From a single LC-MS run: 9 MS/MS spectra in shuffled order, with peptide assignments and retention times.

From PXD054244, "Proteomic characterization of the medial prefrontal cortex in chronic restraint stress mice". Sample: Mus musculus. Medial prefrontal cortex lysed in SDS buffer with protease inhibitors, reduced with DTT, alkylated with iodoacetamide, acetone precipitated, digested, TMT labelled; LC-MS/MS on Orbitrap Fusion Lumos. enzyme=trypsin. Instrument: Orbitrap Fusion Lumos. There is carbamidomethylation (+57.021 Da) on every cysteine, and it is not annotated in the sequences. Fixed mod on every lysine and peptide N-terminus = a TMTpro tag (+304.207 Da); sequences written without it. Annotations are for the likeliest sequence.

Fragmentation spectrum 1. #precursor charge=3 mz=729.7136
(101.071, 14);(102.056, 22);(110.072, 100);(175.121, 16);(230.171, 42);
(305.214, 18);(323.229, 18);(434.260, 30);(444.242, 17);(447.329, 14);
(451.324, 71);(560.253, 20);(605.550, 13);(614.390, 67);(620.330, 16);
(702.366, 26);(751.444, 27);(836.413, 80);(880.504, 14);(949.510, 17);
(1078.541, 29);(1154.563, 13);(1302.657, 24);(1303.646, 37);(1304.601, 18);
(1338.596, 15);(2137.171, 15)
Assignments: y1 = 451.324; y2 = 614.390; y3 = 751.444; b1 = 434.260; b2 = 620.330; b4 = 836.413; b5 = 949.510; b6 = 1078.541; imm. Q = 101.071; imm. E = 102.056; imm. H = 110.072; cleaved tag = 305.214
Potential peptides:
1. EWSEIETQEHYK (99%)
Recorded at 35.3 min

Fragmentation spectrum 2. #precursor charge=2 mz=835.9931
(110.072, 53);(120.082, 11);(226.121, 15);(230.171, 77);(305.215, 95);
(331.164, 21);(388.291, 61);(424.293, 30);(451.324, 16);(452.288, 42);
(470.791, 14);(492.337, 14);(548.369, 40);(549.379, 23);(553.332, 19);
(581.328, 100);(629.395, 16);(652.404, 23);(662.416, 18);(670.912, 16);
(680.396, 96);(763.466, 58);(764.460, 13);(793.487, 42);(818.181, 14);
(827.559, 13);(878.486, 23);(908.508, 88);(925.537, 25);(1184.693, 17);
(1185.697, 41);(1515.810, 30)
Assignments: y3 = 331.164; y4 = 763.466; y5 = 878.486; b1 = 452.288; b2 = 581.328; b3 = 680.396; b4 = 793.487; b5 = 908.508; b6++ = 670.912; a1 = 424.293; a2 = 553.332; a3 = 652.404; int PQ = 226.121; imm. F = 120.082; cleaved tag = 305.215
Potential peptides:
1. FEVIDKPQS (90%)
Recorded at 38.9 min

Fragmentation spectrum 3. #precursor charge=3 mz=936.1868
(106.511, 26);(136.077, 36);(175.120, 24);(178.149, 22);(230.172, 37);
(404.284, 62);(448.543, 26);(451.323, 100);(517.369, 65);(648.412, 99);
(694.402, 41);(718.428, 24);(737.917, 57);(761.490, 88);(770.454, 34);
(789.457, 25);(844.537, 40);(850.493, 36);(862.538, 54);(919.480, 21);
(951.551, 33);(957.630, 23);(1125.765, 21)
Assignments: y1 = 451.323; y3 = 694.402; y5 = 850.493; y6 = 951.551; y11++ = 737.917; b1 = 404.284; b2 = 517.369; b3 = 648.412; b4 = 761.490; b5 = 862.538; b5-H2O = 844.537; b6-H2O = 957.630
Potential peptides:
1. VLMLTLQNDPPSLETGVQDK (90%)
Recorded at 52.8 min

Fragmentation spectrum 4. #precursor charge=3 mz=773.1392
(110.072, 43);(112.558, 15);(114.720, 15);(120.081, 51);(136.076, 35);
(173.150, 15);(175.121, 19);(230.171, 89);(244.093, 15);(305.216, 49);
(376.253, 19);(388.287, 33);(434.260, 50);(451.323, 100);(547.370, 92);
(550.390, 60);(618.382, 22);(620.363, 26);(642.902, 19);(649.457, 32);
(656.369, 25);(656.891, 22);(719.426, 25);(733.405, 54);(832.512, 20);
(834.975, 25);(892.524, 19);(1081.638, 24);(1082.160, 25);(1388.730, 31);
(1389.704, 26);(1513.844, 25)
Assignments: y1 = 451.323; y2 = 550.390; y3 = 649.457; b1 = 434.260; b3 = 618.382; b4 = 733.405; b6++ = 656.891; b9++ = 834.975; imm. F = 120.081; cleaved tag = 305.216
Potential peptides:
1. EIADKFINEVVK (99%)
Recorded at 49.8 min

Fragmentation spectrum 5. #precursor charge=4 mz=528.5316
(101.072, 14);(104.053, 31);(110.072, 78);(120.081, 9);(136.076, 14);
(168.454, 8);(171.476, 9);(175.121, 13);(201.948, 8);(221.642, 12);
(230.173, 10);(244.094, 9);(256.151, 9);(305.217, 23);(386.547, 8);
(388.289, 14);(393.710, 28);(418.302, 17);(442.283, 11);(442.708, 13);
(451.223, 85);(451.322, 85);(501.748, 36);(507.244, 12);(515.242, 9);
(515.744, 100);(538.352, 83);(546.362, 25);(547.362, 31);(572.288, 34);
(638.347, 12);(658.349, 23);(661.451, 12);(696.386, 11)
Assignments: y1 = 451.322; y2 = 538.352; b1++ = 221.642; b3 = 658.349; b4++ = 393.710; b5++ = 451.223; b6++ = 515.744; b7++ = 572.288; b2-H2O++ = 256.151; b5-NH3++ = 442.708; int QD = 244.094; imm. Q = 101.072; imm. M = 104.053; imm. H = 110.072; cleaved tag = 305.217
Potential peptides:
1. HSEQDELMADISK (99%)
Recorded at 37.0 min

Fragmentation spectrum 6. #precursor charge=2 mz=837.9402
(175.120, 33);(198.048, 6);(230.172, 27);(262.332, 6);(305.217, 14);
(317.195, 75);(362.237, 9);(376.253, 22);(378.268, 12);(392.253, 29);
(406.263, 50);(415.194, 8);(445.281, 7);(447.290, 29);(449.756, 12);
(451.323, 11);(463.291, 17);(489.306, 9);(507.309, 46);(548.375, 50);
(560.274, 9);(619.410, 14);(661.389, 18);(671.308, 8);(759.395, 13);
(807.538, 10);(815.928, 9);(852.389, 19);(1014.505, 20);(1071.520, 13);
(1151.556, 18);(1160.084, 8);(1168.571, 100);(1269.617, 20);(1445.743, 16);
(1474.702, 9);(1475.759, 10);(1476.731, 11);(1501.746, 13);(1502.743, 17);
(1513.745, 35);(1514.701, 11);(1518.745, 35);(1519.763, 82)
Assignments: y1 = 175.120; y3 = 317.195; y6 = 560.274; y11 = 1014.505; y12 = 1071.520; y13 = 1168.571; y14 = 1269.617; b1 = 406.263; b2 = 507.309; b4 = 661.389; y4-NH3 = 415.194; y7-NH3 = 671.308; y13-NH3 = 1151.556; b2-H2O = 489.306; a1 = 378.268; cleaved tag = 305.217
Potential peptides:
1. TTPGPGTAQAGDAAR (99%)
Recorded at 20.9 min

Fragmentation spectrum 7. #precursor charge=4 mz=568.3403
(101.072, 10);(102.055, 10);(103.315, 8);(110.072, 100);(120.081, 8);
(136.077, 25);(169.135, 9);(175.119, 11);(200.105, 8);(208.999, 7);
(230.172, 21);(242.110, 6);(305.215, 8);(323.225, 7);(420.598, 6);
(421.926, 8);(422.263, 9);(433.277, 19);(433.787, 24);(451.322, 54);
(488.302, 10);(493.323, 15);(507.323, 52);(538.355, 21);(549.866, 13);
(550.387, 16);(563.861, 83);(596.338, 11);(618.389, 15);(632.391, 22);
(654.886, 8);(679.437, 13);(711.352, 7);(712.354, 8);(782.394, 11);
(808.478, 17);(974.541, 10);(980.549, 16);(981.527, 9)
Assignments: y1 = 451.322; y2 = 550.387; y3 = 679.437; y4 = 808.478; b2++ = 433.787; b3++ = 507.323; b4++ = 563.861; b5++ = 632.391; b5+++ = 421.926; b7+++ = 488.302; int AQ = 200.105; imm. Q = 101.072; imm. E = 102.055; imm. H = 110.072; imm. F = 120.081; cleaved tag = 305.215; b5+++ iso1 = 422.263
Potential peptides:
1. KEFLHAQEEVK (99%)
Recorded at 29.9 min

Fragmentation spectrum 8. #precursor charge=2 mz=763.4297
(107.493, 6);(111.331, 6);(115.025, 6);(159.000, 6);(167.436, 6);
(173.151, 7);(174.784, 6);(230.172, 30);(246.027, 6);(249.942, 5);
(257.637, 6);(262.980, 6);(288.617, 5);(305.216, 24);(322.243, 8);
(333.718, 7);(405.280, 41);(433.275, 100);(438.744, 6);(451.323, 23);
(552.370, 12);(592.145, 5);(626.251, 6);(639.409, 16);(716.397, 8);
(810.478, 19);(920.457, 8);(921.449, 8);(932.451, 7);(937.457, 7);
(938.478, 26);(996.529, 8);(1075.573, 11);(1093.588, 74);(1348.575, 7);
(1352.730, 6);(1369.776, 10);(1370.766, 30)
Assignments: y1 = 451.323; y2 = 552.370; y3 = 639.409; y5 = 810.478; y7 = 996.529; y8 = 1093.588; b1 = 433.275; b4 = 716.397; y8-H2O = 1075.573; a1 = 405.280; cleaved tag = 305.216
Potential peptides:
1. QPGEGNSTK (99%)
Recorded at 20.4 min

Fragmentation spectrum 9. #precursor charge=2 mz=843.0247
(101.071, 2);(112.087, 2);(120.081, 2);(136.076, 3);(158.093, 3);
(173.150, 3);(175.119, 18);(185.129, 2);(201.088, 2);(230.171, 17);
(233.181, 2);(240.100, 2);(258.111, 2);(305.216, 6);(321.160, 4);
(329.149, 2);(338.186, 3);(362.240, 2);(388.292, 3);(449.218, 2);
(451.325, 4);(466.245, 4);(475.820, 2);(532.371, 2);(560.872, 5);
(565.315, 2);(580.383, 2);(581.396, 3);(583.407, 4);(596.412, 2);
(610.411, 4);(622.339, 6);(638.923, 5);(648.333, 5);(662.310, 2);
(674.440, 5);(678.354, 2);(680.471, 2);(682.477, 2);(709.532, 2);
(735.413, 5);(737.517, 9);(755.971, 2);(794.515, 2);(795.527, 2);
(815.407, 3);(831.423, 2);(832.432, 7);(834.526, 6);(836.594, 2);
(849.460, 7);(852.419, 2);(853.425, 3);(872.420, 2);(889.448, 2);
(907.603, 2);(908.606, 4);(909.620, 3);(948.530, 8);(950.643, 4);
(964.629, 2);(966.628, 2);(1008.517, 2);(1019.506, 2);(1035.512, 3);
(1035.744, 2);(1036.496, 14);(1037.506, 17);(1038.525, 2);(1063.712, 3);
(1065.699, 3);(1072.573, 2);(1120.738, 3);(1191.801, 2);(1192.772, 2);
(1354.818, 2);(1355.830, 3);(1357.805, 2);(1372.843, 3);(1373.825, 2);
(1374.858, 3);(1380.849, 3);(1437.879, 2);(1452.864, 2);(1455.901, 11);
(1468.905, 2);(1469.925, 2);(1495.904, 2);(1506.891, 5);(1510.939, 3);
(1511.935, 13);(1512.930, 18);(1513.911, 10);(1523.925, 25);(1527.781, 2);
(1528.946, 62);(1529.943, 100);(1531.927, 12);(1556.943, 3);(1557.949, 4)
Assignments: y1 = 175.119; y2 = 338.186; y4 = 466.245; y5 = 565.315; y6 = 622.339; y7 = 735.413; y8 = 849.460; y9 = 948.530; b1 = 737.517; b2 = 836.594; b3 = 950.643; b4 = 1063.712; b5 = 1120.738; b5++ = 560.872; b6++ = 610.411; b7++ = 638.923; b8++ = 674.440; b9 = 1510.939; b9++ = 755.971; y1-NH3 = 158.093; y2-NH3 = 321.160; y4-NH3 = 449.218; y8-NH3 = 832.432; a1 = 709.532; p-NH3++ = 834.526; imm. R-NH3 = 112.087; imm. Y = 136.076; cleaved tag = 305.216
Potential peptides:
1. KVNLGVGAYR (99%)
Recorded at 30.8 min